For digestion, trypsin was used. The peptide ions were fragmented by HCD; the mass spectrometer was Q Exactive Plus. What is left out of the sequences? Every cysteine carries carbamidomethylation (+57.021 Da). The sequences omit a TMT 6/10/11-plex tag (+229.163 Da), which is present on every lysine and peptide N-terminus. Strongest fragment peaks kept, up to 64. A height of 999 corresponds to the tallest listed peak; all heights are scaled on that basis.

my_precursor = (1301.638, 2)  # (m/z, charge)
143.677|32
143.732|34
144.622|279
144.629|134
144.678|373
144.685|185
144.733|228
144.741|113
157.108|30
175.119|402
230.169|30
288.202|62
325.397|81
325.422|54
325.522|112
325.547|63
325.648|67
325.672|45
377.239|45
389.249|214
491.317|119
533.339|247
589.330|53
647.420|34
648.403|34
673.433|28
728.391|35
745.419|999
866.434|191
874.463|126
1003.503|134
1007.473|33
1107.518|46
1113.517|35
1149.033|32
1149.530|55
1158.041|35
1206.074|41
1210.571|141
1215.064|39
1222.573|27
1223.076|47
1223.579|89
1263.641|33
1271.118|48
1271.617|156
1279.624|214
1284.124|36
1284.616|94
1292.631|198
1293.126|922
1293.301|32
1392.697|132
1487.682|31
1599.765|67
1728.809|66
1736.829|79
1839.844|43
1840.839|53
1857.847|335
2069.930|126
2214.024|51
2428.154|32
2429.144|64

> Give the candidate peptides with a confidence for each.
{"FRPDEEIFETNEYNAETLR": "high, 99%"}

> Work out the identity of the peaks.
157.11 y1-H2O, 175.12 y1, 230.17 tag ion, 288.20 y2, 377.24 b1, 389.25 y3, 533.34 b2, 589.33 y5, 728.39 b4-NH3, 745.42 b4, 866.43 y7, 874.46 b5, 1003.50 b6, 1007.47 b14++, 1107.52 b16++, 1113.52 y18++, 1149.03 b17-H2O++, 1149.53 b17-NH3++, 1158.04 b17++, 1206.07 b18-NH3++, 1210.57 y10, 1292.63 prec-H2O++, 1293.13 prec-NH3++, 1392.70 b9, 1599.77 y13, 1728.81 y14, 1736.83 b12, 1839.84 y15-H2O, 1840.84 y15-H2O isotope, 1857.85 y15, 2069.93 y17, 2214.02 b16, 2428.15 b18, 2429.14 b18 isotope

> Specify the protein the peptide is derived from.
DNA gyrase subunit B (gyrB, A0A6P1ZNB8), residues 171 to 189.